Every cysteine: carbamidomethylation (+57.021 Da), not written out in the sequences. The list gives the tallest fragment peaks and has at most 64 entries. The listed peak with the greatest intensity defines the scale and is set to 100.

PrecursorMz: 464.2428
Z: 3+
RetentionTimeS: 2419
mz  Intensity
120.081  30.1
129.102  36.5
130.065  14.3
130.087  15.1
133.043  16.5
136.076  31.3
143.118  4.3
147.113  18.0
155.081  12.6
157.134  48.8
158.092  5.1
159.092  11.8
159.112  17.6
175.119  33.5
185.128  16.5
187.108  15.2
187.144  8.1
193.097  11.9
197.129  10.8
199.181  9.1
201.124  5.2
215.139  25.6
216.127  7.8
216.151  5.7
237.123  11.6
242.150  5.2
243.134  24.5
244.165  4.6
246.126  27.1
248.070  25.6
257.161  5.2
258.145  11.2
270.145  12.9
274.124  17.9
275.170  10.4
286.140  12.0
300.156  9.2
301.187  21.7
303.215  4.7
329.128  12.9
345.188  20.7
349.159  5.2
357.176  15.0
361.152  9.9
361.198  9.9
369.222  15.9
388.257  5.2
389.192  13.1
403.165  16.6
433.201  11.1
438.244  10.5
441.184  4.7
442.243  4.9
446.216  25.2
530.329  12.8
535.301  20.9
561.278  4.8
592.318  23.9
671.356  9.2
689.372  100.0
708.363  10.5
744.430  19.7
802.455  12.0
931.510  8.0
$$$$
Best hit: VSCLEIPGPHGPK - near certain, 99%
Theoretical neutral mass: 1389.7075 Da
Precursor mass error: -0.6 ppm
Matched intensity: 42%
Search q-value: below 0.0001
Neutral mass: 1389.707 Da
Fragment ions:
m/z 129.102: y1-H2O
m/z 130.087: y1-NH3
m/z 133.043: imm. C(cam)
m/z 147.113: y1
m/z 159.112: a2
m/z 187.108: b2
m/z 244.165: y2
m/z 301.187: y3
m/z 329.128: b3-H2O
m/z 345.188: y7^2
m/z 349.159: int. GPHG
m/z 361.152: int. SCL
m/z 389.192: int. PGPH
m/z 403.165: int. CLE
m/z 438.244: y4
m/z 446.216: int. PGPHG
m/z 535.301: y5
m/z 592.318: y6
m/z 689.372: y7
m/z 802.455: y8
m/z 931.510: y9

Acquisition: The biological source of the sample is Mus musculus. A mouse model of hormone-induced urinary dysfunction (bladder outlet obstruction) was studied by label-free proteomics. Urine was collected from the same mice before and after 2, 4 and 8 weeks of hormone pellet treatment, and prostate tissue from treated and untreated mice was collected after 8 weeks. The enzyme used for digestion was trypsin. For these measurements the instrument was Q Exactive and fragmentation was done by HCD.